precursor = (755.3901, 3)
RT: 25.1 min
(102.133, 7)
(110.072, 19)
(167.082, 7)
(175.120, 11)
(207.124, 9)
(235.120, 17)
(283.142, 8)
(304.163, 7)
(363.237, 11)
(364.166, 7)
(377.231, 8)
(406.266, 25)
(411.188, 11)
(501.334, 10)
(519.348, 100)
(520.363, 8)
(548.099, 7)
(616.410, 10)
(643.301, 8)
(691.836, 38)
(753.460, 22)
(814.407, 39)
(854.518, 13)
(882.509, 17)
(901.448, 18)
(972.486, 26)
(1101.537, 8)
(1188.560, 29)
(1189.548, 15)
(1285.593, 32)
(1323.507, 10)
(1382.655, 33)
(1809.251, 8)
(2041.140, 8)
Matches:
- (tmtpro)-TLPHEPPSEASPGQVEER, probability 99%
Mods: a TMTpro tag on the N-terminus | Elemental formula: C91[13C]7H155N25[15N]2O34 | Intensity explained: 84% | Backbone bonds with an ion: 13 of 17 | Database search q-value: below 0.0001 | Protein's organism: Mus musculus | Measured neutral mass: 2263.148 Da
Labelled peaks: 110.072: imm. H | 175.120: y1 | 207.124: int(PH-CO) | 235.120: int(PH) | 283.142: int(PGQ) | 304.163: y2 | 377.231: b4++ | 406.266: b1 | 411.188: int(EPPS) | 501.334: b2-H2O | 519.348: b2 | 616.410: b3 | 643.301: y12++ | 691.836: y13++ | 753.460: b4 | 814.407: y7 | 882.509: b5 | 901.448: y8 | 972.486: y9 | 1101.537: y10 | 1188.560: y11 | 1285.593: y12 | 1382.655: y13

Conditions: The material is from Mus musculus. The digestion used trypsin. The experiment used Orbitrap Fusion Lumos as its mass spectrometer.